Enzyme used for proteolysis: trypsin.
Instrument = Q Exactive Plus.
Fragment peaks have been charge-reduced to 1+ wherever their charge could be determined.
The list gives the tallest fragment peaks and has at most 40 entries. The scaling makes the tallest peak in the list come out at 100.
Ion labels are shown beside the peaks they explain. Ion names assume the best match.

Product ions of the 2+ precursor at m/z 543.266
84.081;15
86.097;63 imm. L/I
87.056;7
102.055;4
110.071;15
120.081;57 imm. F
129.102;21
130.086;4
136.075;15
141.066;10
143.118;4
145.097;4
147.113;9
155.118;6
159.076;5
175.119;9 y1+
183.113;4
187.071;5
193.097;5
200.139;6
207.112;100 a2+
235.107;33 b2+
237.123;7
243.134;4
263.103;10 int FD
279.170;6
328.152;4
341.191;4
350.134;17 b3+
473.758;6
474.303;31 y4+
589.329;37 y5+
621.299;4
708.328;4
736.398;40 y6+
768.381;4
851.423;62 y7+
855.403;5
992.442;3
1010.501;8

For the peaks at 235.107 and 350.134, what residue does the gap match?
gap=115.027; residue=aspartate (D); residue mass=115.027

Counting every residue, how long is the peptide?
The peptide is 9 residues long.

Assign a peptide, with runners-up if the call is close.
{"SFDFN(+0.98)SVLR": 0.99}